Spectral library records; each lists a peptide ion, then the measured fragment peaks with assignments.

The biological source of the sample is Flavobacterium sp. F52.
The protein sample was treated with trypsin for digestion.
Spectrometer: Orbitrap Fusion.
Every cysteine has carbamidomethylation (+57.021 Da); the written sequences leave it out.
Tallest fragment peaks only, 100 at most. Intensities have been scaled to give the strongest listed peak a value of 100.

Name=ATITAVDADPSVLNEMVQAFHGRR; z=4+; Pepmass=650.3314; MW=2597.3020
           MZ    Height (%)         label
=========================================
      215.140             6       int(TI)
      244.166             5
      256.096             4
      268.165             7        b3-H2O
      286.139             3      int(AVD)
      286.175            10            b3
      357.224             3
      359.226             4            a4
      369.220             9
      387.187             6     int(TAVD)
      387.221             5            b4
      396.226             4
      401.167             4     int(VDAD)
      404.875             3
      440.250            14        b5-H2O
      444.246             6
      458.225             5
      458.258            10            b5
      468.172             4
      468.289             5
      472.207             7
      481.247             3
      485.770             6          y8++
      486.268             7  y8++ isotope
      490.729             3
      500.269             4
      526.307             4
      540.245             4
      551.289             5          y9++
      551.787            10
      553.281             6
      557.330             8            b6
      558.323             3
      559.956             3
      565.973             4
      573.250             7
      575.290            10
      575.961            14
      580.967            62        y15+++
      588.302             4
      597.933             4
      607.309             3       y22++++
      613.299             5
      615.806            27         y10++
      620.310             4
      631.328             4
      635.675             4
      663.829             7     y11-H2O++
      664.816             8
      667.874             6
      669.307             4
      672.355             9            b7
      672.830            88         y11++
      678.319            14
      679.312             9
      714.352             5        y19+++
      720.386             4
      720.859             6     y12-NH3++
      725.378             4        b8-H2O
      726.385             5        y6-NH3
      729.372            73         y12++
      729.873            84 y12++ isotope
      735.365            10
      737.345             5
      738.371             5
      743.394             8            b8
      753.337             4
      765.711             4
      769.030             4
      770.388             4     y13-NH3++
      770.882             5
      778.909            32         y13++
      784.390             5
      813.906             8     y14-NH3++
      814.423             5
      822.424            40         y14++
      822.925            57 y14++ isotope
      827.408             7
      828.958             4
      840.413             5        b9-H2O
      856.450             4
      858.417            11            b9
      861.950             5     y15-H2O++
      862.442            17     y15-NH3++
      870.949           100         y15++
      919.954             4     y16-NH3++
      920.455             5 y16-NH3++ isotope
      928.464            19         y16++
      933.960             3
      954.973             3     y17-H2O++
      963.982             7         y17++
     1000.477             4
     1012.982             6     y18-NH3++
     1021.494            19         y18++
     1021.998            30 y18++ isotope
     1024.509             3
     1071.032             6         y19++
     1071.519             9
     1106.549             4         y20++
     1107.551             5
$$$$
P(correct): 99%

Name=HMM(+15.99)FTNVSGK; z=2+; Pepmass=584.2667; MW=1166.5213
           MZ    Height (%)         label
=========================================
      204.137             9            y2
      235.109            15
      269.106            31            b2
      273.155             7        y3-H2O
      291.167            25            y3
      305.180            22
      315.169             7
      377.154            10
      378.149             9
      390.155             7
      390.233             9            y4
      416.145            10            b3
      422.227             6
      434.221            24
      443.736             6
      445.203             7
      452.740            19
      453.723             6
      465.185             6
      466.204             6
      471.246             7
      478.209            10
      485.242             6
      487.251             6        y5-NH3
      492.170            15
      493.172            15
      499.217             9
      500.212             6
      504.277             8            y5
      508.248            11
      517.694             6
      518.274             6
      518.767             7
      520.268             6
      526.276            13
      526.771            28
      527.198             7 int(MM(+15.99)FT)
      531.248             7
      532.211             9
      536.240             8
      536.256            11
      543.257            20
      547.991             8
      552.267           100     p-CH4SO++
      553.243            22
      555.255             7
      559.282            10
      561.256             6
      562.314            20
      564.263            10
      566.272            12
      567.264             7
      570.757             6
      572.294             8
      573.273             7
      575.239            11
      575.265            17       p-H2O++
      575.294             8
      575.768            30
      576.257            36
      579.277             8
      586.284            11
      657.392             6
      664.259             8            b5
      675.292             6
      675.400            17
      678.283             6
      696.282            11
      697.300             9
      706.335             6
      714.301            10      b6-CH4SO
      725.305             7
      733.292             6
      752.388            21            y7
      760.838             8
      777.356            18
      778.297            37            b6
      790.427            26
      791.432            29
      792.396             8
      813.367             7      b7-CH4SO
      835.420            31
      836.436             8
      837.440             9
      877.364            20            b7
      887.441            13
      899.426            30            y8
      900.405            15      b8-CH4SO
      900.416            16
      901.432             7
      904.471            25
      905.475            40
      925.409            10
      934.468             6
      946.376             7        b8-H2O
      947.401             7
      964.403             6            b8
      965.412             7    b8 isotope
      966.467            21      y9-CH4SO
     1030.465            27            y9
$$$$
P(correct): 99%

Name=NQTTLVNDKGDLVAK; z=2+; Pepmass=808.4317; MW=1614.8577
           MZ    Height (%)         label
=========================================
      229.143             9
      243.108            24            b2
      246.181             9
      251.100             8
      277.115            10
      298.175             8
      326.142            21        b3-H2O
      327.144            24
      339.131             8
      344.154            15            b3
      383.167            18
      409.186            19
      414.227             8
      427.197            51        b4-H2O
      428.191            12
      428.220            14
      430.302            15            y4
      431.295             8
      440.217            13
      445.211            30
      469.254            10
      487.198             9
      524.253            13
      525.298             9
      530.219            13
      530.296            23            a5
      540.273            15
      540.278            22        b5-H2O
      540.296            13
      541.272            33
      558.288            29            b5
      577.916             8
      584.349            12
      586.353             9
      594.778             8
      602.349            28            y6
      623.344             8
      626.326            21
      632.342             9
      636.860            12         y12++
      637.267            10
      639.343            10        b6-H2O
      640.326            12        b6-NH3
      650.325            27         b12++
      650.860            14
      657.355            16            b6
      663.781             9
      664.826             9
      668.324             8
      670.385             8
      677.271            13
      678.885             9
      680.329            10
      680.374             9
      685.865             9
      687.385            58         y13++
      700.366            16
      709.352             8
      709.398            10
      730.446            21            y7
      742.399            27
      743.380            30
      743.390            31
      743.912            13
      750.392            14
      751.922             9
      756.880            10
      756.914            14
      757.420            19
      760.890            11
      765.814            11
      767.111             8
      781.909             9
      785.374             8
      786.918             9
      790.425            12
      790.914            24
      791.412            64
      796.874            10
      799.441            31
      799.917           100       p-NH3++
      800.874            22
      810.185            10
      810.342            31
      810.356            34
      810.401            66
      810.493            10
      810.923            22
      811.394            18
      813.410             9
      841.440            10
      843.421             9
      845.476            16            y8
      869.378             9
      912.477            12
      959.515            47            y9
     1058.577            45           y10
     1171.657            26           y11
     1217.652             8
     1272.717            20           y12
$$$$
P(correct): 99%

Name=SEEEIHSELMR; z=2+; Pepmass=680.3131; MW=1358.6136
           MZ    Height (%)         label
=========================================
      206.118             3
      234.123             5
      251.151            17       int(IH)
      259.090             3       int(EE)
      260.100             3
      276.152             3
      311.170             4
      346.123            15            b3
      372.181             3
      378.189             3
      386.688             9          y6++
      388.137             3
      388.211            10
      389.209             3
      419.245             4            y3
      421.204             3
      429.247            18
      443.238             3          y7++
      443.730             6
      447.173             4            a4
      457.150             3        b4-H2O
      467.221             4     int(EIHS)
      469.250             6
      475.166            33            b4
      476.177             5
      476.190             3
      498.749             3      y8-H2O++
      503.230             3
      507.752             8          y8++
      508.265             5
      523.282             3
      540.291             3
      543.262             4
      546.247             9
      548.285             5            y4
      550.283             4
      555.252            44
      560.265             6
      563.272             6      y9-H2O++
      564.268             6
      565.291             4
      572.274            28          y9++
      573.303             9
      581.276             5
      588.250             7            b5
      592.341             3
      602.276             3
      604.282             3
      606.262             6
      615.271             4
      616.271             4
      617.325             3
      622.263             4
      623.781            42
      624.744             3
      625.363             5
      627.791             4     y10-H2O++
      628.773             4
      630.335             3
      631.786             4
      631.821             5
      635.316            56            y5
      636.793            11         y10++
      638.374             3
      649.851             3
      653.295             3
      654.279             3
      659.329             4
      662.816             8
      663.807             6
      665.819             4
      671.308            21       p-H2O++
      671.356            13
      671.866             7
      672.346            10
      685.325             5
      690.347             5
      697.311             4            a6
      725.304             7            b6
      739.414             7
      756.371             6
      757.365             4
      772.373           100            y6
      792.374             3
      799.397             4
      812.336             4            b7
      857.415            11
      859.417             4
      885.460            16            y7
      887.482             3
      905.439             3
      972.436            16
      973.443            17
      989.513             3
     1014.496            12            y8
     1033.476             3
     1054.516             3
     1075.533             3
     1109.499            21
     1143.548             4            y9
$$$$
P(correct): 99%

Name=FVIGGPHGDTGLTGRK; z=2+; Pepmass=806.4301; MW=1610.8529
           MZ    Height (%)         label
=========================================
      219.155             6
      220.155             6
      278.121             6
      285.133             5
      331.199             5
      343.207             6        y3-NH3
      418.213             8
      430.232            10
      434.249             8
      461.279             6            y4
      462.194             6
      473.195             6
      474.273             6            b5
      479.224             5
      479.785             5
      500.299             7
      505.752            10
      509.177             5
      510.217             6
      512.721             6
      516.234             8
      526.767            11
      529.685             6
      534.261             6
      543.325            10
      543.738             6
      545.210             6
      547.304             5
      551.204             6
      560.793             7     y11-H2O++
      568.246             6
      569.802            24         y11++
      598.310            40         y12++
      607.198             6
      617.810            13     b13-H2O++
      619.303             7
      619.812            21
      626.821            58         b13++
      628.338             7
      632.307             7
      636.297            10
      638.797             7
      639.301             8
      642.326             5
      660.311             6
      674.853            16     y14-NH3++
      675.364             6
      683.361            86         y14++
      686.340             6
      686.393             7
      687.382             6
      688.376            12
      691.315             6
      692.399             6
      693.340             7
      698.818             6
      707.323             8
      708.371             6            b7
      709.371            10
      713.348             6
      713.858            47
      732.430            40            y7
      733.380            29         b15++
      734.864            14
      740.339             8
      742.384            48
      742.883            49
      743.898             5
      747.393             6        b8-H2O
      749.378             7
      749.863            11
      763.302             6
      766.415             6
      767.859             5
      775.908             5
      776.380             6
      777.409            10
      784.363             8
      784.370            13
      784.396             7
      786.683             6
      789.424             7
      796.900            13
      797.354            17
      797.426            35       p-H2O++
      797.853            29
      798.419            33
      799.365            10
      808.381           100
      847.436             5
      873.458            13
      874.452            14
      880.430            25            b9
      904.479            19            y9
      905.497            10
      912.460             9
      986.531            11
     1033.496             7
     1043.539             7
     1244.604             6
$$$$
P(correct): 99%